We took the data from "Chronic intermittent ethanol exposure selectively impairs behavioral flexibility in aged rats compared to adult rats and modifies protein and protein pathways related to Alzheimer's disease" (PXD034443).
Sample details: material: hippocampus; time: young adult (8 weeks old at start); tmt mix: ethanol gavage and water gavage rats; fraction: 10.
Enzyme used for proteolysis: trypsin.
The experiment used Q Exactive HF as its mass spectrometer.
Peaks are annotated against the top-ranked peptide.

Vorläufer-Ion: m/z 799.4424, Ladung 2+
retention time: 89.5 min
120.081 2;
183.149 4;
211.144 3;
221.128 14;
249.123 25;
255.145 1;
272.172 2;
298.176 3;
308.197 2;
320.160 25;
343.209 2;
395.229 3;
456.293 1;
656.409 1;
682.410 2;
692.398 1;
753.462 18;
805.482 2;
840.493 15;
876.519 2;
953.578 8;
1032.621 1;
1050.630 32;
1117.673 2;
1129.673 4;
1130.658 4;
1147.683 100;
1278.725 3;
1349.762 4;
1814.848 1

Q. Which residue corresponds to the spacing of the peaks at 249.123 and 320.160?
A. Gap: 71.037 | Match: alanine (A) | Residue mass: 71.037

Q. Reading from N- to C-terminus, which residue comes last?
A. The residue is arginine (R).

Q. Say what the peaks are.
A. 272.172 is y2, 343.209 is y3, 456.293 is y4, 656.409 is y6, 753.462 is y7, 840.493 is y8, 953.578 is y9, 1050.630 is y10, 1147.683 is y11, 1278.725 is y12, 1349.762 is y13, 249.123 is b2, 320.160 is b3, 255.145 is y2-NH3, 1032.621 is y10-H2O, 1129.673 is y11-H2O, 1130.658 is y11-NH3, 221.128 is a2, 183.149 is internal PL-CO, 211.144 is internal PL, 298.176 is internal PLS, 308.197 is internal PPL, 395.229 is internal PPLS, 120.081 is imm F

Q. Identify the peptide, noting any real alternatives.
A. TFAMPPLSPSLIAPR (99%)

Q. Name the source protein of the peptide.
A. Intercellular adhesion molecule 5 (Icam5, D4A435), residues 223 to 237.

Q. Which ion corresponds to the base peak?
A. The ion observed at m/z 1147.683 is y11. It represents the last 11 residues (PPLSPSLIAPR), charge 1+.

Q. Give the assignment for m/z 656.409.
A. m/z 656.409 is assigned as y6, that is, the last 6 residues (SLIAPR), charge 1+.

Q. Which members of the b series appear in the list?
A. b2 and b3.